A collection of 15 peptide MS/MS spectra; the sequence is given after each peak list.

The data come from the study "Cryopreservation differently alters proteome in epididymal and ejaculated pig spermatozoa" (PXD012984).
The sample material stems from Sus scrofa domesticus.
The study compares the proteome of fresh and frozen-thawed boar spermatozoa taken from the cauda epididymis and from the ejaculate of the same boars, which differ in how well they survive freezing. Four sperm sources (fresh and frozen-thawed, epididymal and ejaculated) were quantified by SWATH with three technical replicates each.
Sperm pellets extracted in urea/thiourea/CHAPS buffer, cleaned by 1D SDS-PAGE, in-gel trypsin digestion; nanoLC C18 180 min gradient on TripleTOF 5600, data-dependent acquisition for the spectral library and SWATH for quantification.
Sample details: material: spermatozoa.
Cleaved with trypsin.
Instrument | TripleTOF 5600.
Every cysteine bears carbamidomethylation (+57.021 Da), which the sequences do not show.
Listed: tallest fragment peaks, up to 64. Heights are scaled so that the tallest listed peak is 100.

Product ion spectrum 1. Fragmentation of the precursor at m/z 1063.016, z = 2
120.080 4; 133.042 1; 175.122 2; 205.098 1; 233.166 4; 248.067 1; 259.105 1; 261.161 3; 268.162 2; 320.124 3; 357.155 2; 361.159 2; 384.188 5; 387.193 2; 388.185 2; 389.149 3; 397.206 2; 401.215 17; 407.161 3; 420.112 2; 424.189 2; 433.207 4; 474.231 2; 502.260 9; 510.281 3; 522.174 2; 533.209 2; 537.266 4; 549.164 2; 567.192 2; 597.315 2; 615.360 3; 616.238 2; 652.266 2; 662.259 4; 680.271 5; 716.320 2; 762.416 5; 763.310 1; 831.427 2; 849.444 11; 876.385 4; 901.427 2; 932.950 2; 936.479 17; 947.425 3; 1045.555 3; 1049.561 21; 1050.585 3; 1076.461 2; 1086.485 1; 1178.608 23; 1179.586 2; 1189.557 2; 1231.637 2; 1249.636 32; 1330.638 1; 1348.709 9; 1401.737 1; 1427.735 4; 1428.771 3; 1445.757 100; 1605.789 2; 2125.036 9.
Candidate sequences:
  LFGDSCPVAELSSFLTPER: 99%
Explained intensity: 83%; Cleavages seen: 14 of 18; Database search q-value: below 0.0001; Residues whose order the peaks leave open: L1-F2, G3-D4, F14-L15, P17-E18
Peak annotations:
ion	m/z
Imm-F	120.080
Imm-C(cam)	133.042
y1	175.122
int(FG)	205.098
a2	233.166
b2	261.161
int(FGD)	320.124
y3-NH3	384.188
int(PVAE)	397.206
y3	401.215
b4	433.207
y4	502.260
b6-H2O	662.259
b6	680.271
y6	762.416
y7-H2O	831.427
y7	849.444
b8	876.385
y17++	932.950
y8	936.479
b9	947.425
y9	1049.561
b10	1076.461
y10	1178.608
b11	1189.557
y11-H2O	1231.637
y11	1249.636
y12	1348.709
y13-H2O	1427.735
y13	1445.757
y14	1605.789
precursor	2125.036

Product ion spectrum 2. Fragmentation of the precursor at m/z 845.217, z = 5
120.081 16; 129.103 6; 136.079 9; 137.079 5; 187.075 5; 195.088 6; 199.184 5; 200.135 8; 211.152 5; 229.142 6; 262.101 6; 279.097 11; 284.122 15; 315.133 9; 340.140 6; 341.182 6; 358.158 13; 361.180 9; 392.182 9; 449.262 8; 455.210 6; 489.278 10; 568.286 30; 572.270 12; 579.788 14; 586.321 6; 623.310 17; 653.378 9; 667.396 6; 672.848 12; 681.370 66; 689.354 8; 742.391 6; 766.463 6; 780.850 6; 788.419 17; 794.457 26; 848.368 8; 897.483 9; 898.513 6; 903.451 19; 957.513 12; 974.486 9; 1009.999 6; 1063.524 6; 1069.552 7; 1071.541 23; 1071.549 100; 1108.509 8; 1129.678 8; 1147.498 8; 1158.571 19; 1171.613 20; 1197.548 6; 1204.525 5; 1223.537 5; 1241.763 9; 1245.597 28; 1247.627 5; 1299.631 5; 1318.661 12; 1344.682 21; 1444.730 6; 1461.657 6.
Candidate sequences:
  HGYPLIIYDVFPDACKEFLDAGEQVVSSPADVAEKADR: 99%
Explained intensity: 60%; Cleavages seen: 19 of 37; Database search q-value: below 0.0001; Organism: Sus scrofa; Residues whose order the peaks leave open: H1-G2, Y3-P4, D9-V10, P12-E17, F18-V25, A33-E34, A36-R38
Peak annotations:
ion	m/z
Imm-F	120.081
Imm-Y	136.079
b2	195.088
int(YD)	279.097
int(PDA)	284.122
b3-H2O	340.140
y3	361.180
int(IYD)	392.182
b4	455.210
y4	489.278
b5	568.286
y11++	579.788
b10++	586.321
y12++	623.310
a6	653.378
y13++	672.848
b6	681.370
y6	689.354
a7	766.463
y7	788.419
b7	794.457
y8	903.451
b8	957.513
y9	974.486
b17++	1009.999
y10	1071.541
y11	1158.571
b10	1171.613
y12	1245.597
b11	1318.661
y13	1344.682

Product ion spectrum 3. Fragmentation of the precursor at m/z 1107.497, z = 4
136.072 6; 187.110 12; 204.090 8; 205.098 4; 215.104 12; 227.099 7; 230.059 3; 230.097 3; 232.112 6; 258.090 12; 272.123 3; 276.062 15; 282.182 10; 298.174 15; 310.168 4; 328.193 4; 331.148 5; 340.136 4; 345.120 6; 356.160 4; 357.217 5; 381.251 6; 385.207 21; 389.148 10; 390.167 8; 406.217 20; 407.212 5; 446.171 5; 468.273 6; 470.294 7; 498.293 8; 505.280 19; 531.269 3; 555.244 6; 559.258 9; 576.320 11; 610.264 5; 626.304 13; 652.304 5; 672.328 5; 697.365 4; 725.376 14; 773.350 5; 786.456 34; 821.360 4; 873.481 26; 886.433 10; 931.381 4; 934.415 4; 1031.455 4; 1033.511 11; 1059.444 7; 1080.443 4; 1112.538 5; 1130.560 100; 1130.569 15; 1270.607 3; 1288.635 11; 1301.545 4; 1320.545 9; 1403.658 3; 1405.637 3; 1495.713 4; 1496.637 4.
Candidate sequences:
  DVLGICDLPEYCTGLTHTCPDDSYIQDGTPCSPLAVCVK: 90%
Explained intensity: 49%; Cleavages seen: 15 of 38; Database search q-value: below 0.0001; Residues whose order the peaks leave open: D1-V2, L3-G4, C6-D7, P9-E10, Y11-Q26, G28-T29, P33-L34, C37-K39
Peak annotations:
ion	m/z
a2	187.110
b2	215.104
int(PLA)	282.182
int(SPL)	298.174
int(PCS)	345.120
int(PLAV)	381.251
b4	385.207
int(ICD)	389.148
int(PEY)	390.167
y3	406.217
int(GICD)	446.171
a5	470.294
b5	498.293
y4	505.280
y5	576.320
b7	773.350
y7	786.456
y8	873.481
b8	886.433
y9	1033.511
b10	1112.538
y10	1130.569
y12-H2O	1270.607
y12	1288.635
b23-H2O++	1301.545
y13	1403.658

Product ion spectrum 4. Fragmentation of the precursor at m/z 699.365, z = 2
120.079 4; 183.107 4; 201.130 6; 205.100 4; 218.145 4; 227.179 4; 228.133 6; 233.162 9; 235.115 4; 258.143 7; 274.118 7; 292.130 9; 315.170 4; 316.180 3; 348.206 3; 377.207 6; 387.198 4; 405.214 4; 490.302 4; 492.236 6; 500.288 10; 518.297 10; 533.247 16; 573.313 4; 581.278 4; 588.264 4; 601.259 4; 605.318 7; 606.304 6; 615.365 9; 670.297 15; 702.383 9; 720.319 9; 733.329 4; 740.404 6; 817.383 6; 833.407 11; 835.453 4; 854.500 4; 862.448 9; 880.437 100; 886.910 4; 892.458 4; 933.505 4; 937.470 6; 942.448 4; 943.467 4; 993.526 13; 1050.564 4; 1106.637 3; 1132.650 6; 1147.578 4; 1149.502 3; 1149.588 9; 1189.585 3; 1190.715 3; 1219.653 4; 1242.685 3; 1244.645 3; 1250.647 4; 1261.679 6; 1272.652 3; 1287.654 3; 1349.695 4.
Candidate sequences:
  FGSLLPIHPVASC: 99%
Explained intensity: 50%; Cleavages seen: 8 of 12; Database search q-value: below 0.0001; Residues whose order the peaks leave open: P6-I7, P9-A11, S12-C13
Peak annotations:
ion	m/z
Imm-F	120.079
b2	205.100
int(GSL)	258.143
b3-H2O	274.118
b3	292.130
int(PIH)	348.206
b4-H2O	387.198
b4	405.214
a5	490.302
b5-H2O	500.288
b5	518.297
y5	533.247
int(PIHPVA)	615.365
y6	670.297
y8	880.437
y9	993.526
b11	1132.650
y12	1250.647

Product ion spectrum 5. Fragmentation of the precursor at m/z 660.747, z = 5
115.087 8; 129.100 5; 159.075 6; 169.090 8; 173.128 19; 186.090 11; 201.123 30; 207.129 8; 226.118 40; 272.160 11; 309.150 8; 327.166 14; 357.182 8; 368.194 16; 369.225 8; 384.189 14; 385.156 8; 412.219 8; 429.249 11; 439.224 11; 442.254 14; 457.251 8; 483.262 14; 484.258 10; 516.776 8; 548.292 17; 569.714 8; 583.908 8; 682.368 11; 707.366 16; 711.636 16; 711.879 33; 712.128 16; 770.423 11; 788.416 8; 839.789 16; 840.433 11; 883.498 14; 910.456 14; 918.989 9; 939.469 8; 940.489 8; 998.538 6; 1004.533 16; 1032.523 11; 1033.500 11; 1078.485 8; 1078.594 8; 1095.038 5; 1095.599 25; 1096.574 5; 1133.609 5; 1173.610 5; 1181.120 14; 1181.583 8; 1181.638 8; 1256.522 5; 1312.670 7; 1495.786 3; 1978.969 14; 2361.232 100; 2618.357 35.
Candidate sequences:
  SLAGGAPQTGVPAEARPGPQQPHPDLAAAERPR: 90%
Explained intensity: 55%; Cleavages seen: 11 of 32; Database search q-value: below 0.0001; Residues whose order the peaks leave open: S1-L2, G4-Q8, P12-R16, P17-H23, A27-R33
Peak annotations:
ion	m/z
int(TG)	159.075
a2	173.128
b2	201.123
int(PQ)	226.118
b3	272.160
int(PQT)	327.166
b5-H2O	368.194
int(PQTG)	384.189
b6-H2O	439.224
y8++	442.254
y10++	548.292
y6-NH3	682.368
y7	770.423
y24+++	839.789
b10	840.433
y8	883.498
y17-NH3++	910.456
y17++	918.989
y9	998.538
y10	1095.599
y22++	1181.120
y12-NH3	1312.670
y22	2361.232
y25	2618.357

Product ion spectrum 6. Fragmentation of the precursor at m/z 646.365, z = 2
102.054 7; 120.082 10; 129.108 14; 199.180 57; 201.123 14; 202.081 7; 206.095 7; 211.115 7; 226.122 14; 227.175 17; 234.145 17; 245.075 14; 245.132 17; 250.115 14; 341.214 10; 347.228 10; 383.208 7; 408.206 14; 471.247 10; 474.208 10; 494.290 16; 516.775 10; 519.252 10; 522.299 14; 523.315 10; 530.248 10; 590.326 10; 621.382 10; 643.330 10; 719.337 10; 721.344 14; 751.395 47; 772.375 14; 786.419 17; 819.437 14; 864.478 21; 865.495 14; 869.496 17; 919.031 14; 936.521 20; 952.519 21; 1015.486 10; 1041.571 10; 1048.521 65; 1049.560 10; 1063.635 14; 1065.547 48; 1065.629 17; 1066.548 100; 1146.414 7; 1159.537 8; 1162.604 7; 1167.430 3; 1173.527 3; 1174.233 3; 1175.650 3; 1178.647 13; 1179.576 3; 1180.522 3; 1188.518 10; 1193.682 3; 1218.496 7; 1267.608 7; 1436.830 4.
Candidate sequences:
  ILNSIQEFISK: 99%
Explained intensity: 37%; Cleavages seen: 8 of 10; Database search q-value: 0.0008; Residues whose order the peaks leave open: Q6-E7, S10-K11
Peak annotations:
ion	m/z
Imm-E	102.054
Imm-F	120.082
a2	199.180
b2	227.175
y2	234.145
b3	341.214
y3	347.228
y4	494.290
b5-H2O	523.315
y6	751.395
y7	864.478
b9-NH3	1041.571
y9-NH3	1048.521
y9	1065.547
y10	1178.647

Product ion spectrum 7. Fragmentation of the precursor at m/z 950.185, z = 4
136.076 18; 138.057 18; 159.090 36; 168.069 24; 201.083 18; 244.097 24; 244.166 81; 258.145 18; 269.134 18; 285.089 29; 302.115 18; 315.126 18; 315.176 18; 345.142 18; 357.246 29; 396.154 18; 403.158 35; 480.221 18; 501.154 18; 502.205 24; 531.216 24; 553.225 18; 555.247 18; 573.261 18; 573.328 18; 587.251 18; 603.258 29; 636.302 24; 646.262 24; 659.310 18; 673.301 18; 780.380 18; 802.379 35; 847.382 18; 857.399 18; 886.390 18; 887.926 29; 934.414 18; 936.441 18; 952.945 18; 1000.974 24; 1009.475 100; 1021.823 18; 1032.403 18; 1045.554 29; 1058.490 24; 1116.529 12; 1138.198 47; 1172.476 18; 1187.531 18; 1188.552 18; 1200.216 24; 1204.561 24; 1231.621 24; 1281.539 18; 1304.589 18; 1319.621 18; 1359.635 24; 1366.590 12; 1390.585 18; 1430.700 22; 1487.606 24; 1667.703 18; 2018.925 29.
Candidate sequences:
  AEWDTDQWKTENYINENTEAQGEQKESSELPK: 90%
Explained intensity: 41%; Cleavages seen: 13 of 31; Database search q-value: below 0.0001; Residues whose order the peaks leave open: A1-W8, T10-E11, N12-Y13, N15-E16, N17-T18, A20-Q21, G22-E23, Q24-S27, S28-E29, P31-K32
Peak annotations:
ion	m/z
Imm-Y	136.076
Imm-W	159.090
y2	244.166
int(TDQ)	345.142
y3	357.246
int(WDT)	403.158
int(TDQW)	531.216
y5	573.328
y14++	780.380
y16++	887.926
y18-NH3++	1000.974
y18++	1009.475
b8	1032.403
y9	1045.554
y21++	1204.561
y11	1231.621
y23++	1319.621
b11	1390.585
y13	1430.700
b12-NH3	1487.606
b13	1667.703

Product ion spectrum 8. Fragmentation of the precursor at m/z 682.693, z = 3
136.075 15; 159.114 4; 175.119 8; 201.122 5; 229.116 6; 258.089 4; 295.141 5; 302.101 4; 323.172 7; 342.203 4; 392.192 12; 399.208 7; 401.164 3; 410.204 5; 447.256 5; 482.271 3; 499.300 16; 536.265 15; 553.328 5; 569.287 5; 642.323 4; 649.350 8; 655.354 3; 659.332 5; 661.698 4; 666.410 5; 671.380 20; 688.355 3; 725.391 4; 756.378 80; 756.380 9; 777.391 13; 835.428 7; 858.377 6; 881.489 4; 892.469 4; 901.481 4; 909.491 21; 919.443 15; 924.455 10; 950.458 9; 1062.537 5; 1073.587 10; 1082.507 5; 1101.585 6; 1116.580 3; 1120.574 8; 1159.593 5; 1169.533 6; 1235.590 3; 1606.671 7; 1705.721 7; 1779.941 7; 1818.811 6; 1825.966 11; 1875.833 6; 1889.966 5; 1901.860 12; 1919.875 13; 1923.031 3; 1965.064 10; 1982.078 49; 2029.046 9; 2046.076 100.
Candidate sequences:
  RPLWLQDM(+15.99)YRPLNATR: 90%
Explained intensity: 33%; Cleavages seen: 6 of 15; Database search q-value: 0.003; Residues whose order the peaks leave open: P2-W4, Q6-D7, M8-R10, P11-T15
Peak annotations:
ion	m/z
Imm-Y	136.075
y1	175.119
b4	553.328
y9++	569.287
b5	666.410
y6	671.380
b10++	688.355
b7-NH3	892.469
b7	909.491
y9-CH4SO	1073.587
y9-NH3	1120.574
y10-NH3	1235.590
y15-CH4SO	1825.966
y15	1889.966
precursor	2046.076

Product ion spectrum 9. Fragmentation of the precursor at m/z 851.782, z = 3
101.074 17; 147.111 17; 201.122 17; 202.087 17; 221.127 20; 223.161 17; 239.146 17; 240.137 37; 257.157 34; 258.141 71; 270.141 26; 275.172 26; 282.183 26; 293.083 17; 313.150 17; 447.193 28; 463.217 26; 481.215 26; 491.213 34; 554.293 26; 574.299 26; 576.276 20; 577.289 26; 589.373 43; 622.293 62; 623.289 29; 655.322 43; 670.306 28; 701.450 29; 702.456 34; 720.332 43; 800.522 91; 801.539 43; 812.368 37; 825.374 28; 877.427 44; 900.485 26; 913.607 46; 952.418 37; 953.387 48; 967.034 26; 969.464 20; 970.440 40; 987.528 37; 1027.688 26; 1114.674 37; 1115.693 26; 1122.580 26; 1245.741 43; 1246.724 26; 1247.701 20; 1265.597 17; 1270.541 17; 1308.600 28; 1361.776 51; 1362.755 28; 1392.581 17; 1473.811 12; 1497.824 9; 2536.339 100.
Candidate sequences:
  ENQHLDSQKLDMSNIVLSLIQK: 90%
Explained intensity: 36%; Cleavages seen: 10 of 21; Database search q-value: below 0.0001; Organism: Sus scrofa; Residues whose order the peaks leave open: E1-L5, D6-Q8, L10-D11, S13-N14, L17-I20
Peak annotations:
ion	m/z
y1	147.111
y2-NH3	258.141
y2	275.172
int(LDMS)	447.193
b5	622.293
y6	701.450
b12++	720.332
y7	800.522
b14-NH3++	812.368
b15++	877.427
y16-NH3++	900.485
y8	913.607
b8	952.418
y10	1114.674
y11	1245.741
b11	1308.600
y13	1473.811

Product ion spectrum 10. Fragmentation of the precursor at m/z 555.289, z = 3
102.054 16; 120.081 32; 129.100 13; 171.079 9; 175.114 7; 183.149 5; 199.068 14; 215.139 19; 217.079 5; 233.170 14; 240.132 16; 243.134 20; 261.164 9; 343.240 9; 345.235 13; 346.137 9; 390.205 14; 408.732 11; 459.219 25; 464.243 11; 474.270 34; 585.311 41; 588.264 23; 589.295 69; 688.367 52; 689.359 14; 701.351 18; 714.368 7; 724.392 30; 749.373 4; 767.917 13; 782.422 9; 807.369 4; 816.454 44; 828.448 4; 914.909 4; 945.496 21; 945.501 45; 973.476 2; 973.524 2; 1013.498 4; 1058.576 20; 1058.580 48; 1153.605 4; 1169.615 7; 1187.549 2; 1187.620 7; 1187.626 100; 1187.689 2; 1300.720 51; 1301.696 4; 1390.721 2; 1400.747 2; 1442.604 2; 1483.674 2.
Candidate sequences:
  ESFLEIEKVDEAVR: 99%
Explained intensity: 78%; Cleavages seen: 10 of 13; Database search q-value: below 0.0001; Residues whose order the peaks leave open: E11-R14
Peak annotations:
ion	m/z
a1	102.054
Imm-F	120.081
b2-H2O	199.068
int(LE-CO)	215.139
b2	217.079
int(LE)	243.134
b3-H2O	346.137
int(FLE)	390.205
y7++	408.732
b4-H2O	459.219
y8-H2O++	464.243
y4	474.270
y10-H2O++	585.311
b5-H2O	588.264
y5	589.295
y6	688.367
b6-H2O	701.351
y12++	724.392
y13++	767.917
y7	816.454
y8	945.501
y9	1058.580
y10-H2O	1169.615
y10	1187.626
y11	1300.720

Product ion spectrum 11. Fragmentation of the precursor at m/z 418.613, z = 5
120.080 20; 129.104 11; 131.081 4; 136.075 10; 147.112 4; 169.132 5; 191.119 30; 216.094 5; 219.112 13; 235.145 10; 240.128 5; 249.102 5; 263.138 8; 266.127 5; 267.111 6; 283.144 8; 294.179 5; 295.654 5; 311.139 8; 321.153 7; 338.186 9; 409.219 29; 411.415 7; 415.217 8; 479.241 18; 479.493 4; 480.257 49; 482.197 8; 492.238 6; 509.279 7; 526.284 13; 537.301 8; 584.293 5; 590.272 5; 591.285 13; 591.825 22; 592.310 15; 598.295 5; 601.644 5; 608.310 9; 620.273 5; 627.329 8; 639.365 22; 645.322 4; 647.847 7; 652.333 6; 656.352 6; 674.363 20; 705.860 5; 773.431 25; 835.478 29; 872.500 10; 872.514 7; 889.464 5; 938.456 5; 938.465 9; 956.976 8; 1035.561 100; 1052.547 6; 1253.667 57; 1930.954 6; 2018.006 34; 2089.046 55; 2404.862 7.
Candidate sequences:
  ASQHELEKDLSDKQAAYR: 99%
Explained intensity: 31%; Cleavages seen: 10 of 17; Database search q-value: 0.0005; Residues whose order the peaks leave open: H4-E7, K8-D9, S11-K13, Y17-R18
Peak annotations:
ion	m/z
a2	131.081
Imm-Y	136.075
y2-NH3	321.153
y2	338.186
y3	409.219
y4	480.257
y9++	526.284
y5-NH3	591.285
y15+++	601.644
y5	608.310
y11++	647.847
y8	938.465
y16-H2O++	956.976
y16	1930.954
y17	2018.006
precursor	2089.046

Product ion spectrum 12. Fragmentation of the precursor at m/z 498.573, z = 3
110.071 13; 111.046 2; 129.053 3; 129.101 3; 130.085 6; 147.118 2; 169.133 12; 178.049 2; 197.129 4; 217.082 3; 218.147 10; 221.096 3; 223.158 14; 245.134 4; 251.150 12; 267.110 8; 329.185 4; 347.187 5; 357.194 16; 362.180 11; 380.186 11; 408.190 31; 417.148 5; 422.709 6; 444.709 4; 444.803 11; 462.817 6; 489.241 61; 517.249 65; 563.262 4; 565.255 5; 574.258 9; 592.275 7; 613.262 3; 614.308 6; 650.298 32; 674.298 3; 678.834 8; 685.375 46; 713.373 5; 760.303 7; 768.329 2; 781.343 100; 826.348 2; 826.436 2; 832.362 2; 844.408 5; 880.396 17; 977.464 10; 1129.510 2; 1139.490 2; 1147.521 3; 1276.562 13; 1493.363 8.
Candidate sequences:
  HIEHPVMSSEEAK: 99%
Explained intensity: 83%; Cleavages seen: 11 of 12; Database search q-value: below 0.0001; Residues whose order the peaks leave open: S9-E10
Peak annotations:
ion	m/z
Imm-H	110.071
y1-H2O	129.101
y1-NH3	130.085
int(PV-CO)	169.133
int(PV)	197.129
int(SE)	217.082
y2	218.147
a2	223.158
b2	251.150
int(EH)	267.110
y3-H2O	329.185
y3	347.187
b6++	357.194
b3-H2O	362.180
b3	380.186
b7++	422.709
y9++	489.241
b4	517.249
y5	563.262
b10-H2O++	565.255
b10++	574.258
b5	614.308
y6	650.298
b12++	674.298
y12++	678.834
a6	685.375
b6	713.373
y7	781.343
b7	844.408
y8	880.396
y9	977.464
b10-H2O	1129.510
b10	1147.521
b11	1276.562

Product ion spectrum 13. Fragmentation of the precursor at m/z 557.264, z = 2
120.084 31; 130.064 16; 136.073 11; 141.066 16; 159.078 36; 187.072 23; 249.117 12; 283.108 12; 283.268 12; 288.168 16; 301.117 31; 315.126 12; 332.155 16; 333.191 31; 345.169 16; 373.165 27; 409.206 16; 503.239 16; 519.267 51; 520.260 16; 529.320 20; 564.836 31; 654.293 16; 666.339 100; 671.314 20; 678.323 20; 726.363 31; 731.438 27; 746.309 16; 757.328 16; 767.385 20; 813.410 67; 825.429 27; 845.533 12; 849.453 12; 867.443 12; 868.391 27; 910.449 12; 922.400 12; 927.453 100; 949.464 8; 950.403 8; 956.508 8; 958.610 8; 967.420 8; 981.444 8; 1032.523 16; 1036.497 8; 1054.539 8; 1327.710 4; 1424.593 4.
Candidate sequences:
  GENFFWWK: 90%
Explained intensity: 46%; Cleavages seen: 6 of 7; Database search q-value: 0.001; Residues whose order the peaks leave open: G1-E2
Peak annotations:
ion	m/z
a2	159.078
b2	187.072
b3-H2O	283.108
b3	301.117
y2	333.191
int(WW-CO)	345.169
int(WW)	373.165
y3	519.267
y4	666.339
y5	813.410
y6	927.453
b7	967.420

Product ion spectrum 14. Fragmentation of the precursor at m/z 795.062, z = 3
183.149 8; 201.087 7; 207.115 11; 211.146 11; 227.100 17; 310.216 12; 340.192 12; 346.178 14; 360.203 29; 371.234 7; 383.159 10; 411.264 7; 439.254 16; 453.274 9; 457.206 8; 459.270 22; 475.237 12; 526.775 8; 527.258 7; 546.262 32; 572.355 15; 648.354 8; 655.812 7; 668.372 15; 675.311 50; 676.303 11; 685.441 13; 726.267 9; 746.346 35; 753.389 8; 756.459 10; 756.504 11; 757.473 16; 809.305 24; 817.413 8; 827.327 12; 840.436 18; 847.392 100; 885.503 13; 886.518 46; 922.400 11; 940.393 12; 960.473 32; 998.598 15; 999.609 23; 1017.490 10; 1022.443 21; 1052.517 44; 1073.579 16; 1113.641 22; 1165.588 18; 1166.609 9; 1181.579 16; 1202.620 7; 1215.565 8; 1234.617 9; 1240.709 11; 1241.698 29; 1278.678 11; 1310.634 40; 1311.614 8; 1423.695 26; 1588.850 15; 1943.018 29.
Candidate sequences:
  (-17.03)-QAEADNNTLKLELITAEAEGNR: 99%
Explained intensity: 41%; Cleavages seen: 12 of 21; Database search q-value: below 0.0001; Organism: Sus scrofa; Residues whose order the peaks leave open: Q1-A4, D5-N7, K10-L11, A18-E19, G20-R22
Peak annotations:
ion	m/z
int(AE)	201.087
y3	346.178
b4	383.159
y5	546.262
b12++	655.812
y6	675.311
b7	726.267
y7	746.346
b8-H2O	809.305
b8	827.327
y8	847.392
b9-H2O	922.400
b9	940.393
y9	960.473
y10	1073.579
b11	1181.579
y11	1202.620
b12	1310.634
b13	1423.695

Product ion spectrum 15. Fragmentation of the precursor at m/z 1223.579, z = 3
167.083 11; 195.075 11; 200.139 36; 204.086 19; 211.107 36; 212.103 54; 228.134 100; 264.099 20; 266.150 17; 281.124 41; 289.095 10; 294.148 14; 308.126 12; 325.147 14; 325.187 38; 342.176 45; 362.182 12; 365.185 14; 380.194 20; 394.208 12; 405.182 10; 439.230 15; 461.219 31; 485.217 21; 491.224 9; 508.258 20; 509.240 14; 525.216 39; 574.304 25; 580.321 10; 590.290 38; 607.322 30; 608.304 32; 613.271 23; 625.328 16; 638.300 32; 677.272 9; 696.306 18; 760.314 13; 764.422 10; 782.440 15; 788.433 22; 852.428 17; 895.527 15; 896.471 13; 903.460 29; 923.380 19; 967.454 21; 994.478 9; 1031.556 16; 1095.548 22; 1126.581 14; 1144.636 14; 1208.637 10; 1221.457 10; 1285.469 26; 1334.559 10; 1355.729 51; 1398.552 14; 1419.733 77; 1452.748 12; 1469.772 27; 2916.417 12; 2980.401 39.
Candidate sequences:
  NLNPSVPNLCQM(+15.99)YCSDLLNPNLKDTIICAM(+15.99)K: 90%
Explained intensity: 66%; Cleavages seen: 13 of 30; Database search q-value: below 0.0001; Residues whose order the peaks leave open: N1-L2, S5-V6, P7-N19, P20-N21, T25-I26, M30-K31
Peak annotations:
ion	m/z
a2	200.139
b2-NH3	211.107
int(NP)	212.103
b2	228.134
int(CQ)	289.095
y2	294.148
b3-NH3	325.147
int(LNP)	325.187
b3	342.176
y3	365.185
b4	439.230
y4-CH4SO	461.219
int(PNLC)	485.217
b5-NH3	509.240
y4	525.216
y5-CH4SO	574.304
b6-H2O	607.322
b6-NH3	608.304
b6	625.328
y5	638.300
int(PNLCQM(+15.99))	760.314
y7-CH4SO	788.433
y7	852.428
y8-CH4SO	903.460
y8	967.454
y9-CH4SO	1031.556
y9	1095.548
y10-CH4SO	1144.636
y10	1208.637
y12-CH4SO	1355.729
y12	1419.733
y13-CH4SO	1469.772
y25-CH4SO	2980.401